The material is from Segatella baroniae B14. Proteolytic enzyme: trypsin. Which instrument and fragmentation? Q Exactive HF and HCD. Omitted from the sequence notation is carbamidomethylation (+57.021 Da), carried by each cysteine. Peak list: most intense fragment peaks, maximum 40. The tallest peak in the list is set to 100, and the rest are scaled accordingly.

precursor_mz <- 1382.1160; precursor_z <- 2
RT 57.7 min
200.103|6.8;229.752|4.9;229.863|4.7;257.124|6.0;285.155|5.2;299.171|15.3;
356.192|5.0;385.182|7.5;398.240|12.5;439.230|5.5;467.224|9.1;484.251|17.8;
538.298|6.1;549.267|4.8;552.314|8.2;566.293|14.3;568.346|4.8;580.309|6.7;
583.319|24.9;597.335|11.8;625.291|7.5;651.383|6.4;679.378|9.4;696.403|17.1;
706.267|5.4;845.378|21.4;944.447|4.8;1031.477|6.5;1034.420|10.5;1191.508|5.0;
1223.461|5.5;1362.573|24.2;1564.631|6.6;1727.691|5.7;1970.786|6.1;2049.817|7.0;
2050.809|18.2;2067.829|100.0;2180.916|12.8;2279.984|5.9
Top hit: GQAQVVIPGGEYSDGNCSVGYNYNSK
Match confidence: 0.99
Modifications: only the fixed ones
Theoretical neutral mass: 2762.2242 Da
Precursor error: -2.5 ppm
Taxon: Segatella baroniae
Stretches of unproven order: G1-A3, G9-E11, S13-D14, G15-N16, G20-Y21, N22-K26
Peak assignments: 200.10 -> int QA | 257.12 -> b3 | 299.17 -> int AQV | 385.18 -> b4 | 398.24 -> int AQVV | 467.22 -> b5-NH3 | 484.25 -> b5 | 566.29 -> b6-NH3 | 583.32 -> b6 | 625.29 -> y5 | 679.38 -> b7-NH3 | 696.40 -> b7 | 845.38 -> y7 | 944.45 -> y8 | 1031.48 -> y9 | 1034.42 -> y19++ | 1191.51 -> y10 | 1362.57 -> y12 | 1564.63 -> y14 | 1727.69 -> y15 | 1970.79 -> y18 | 2049.82 -> y19-H2O | 2050.81 -> y19-NH3 | 2067.83 -> y19 | 2180.92 -> y20 | 2279.98 -> y21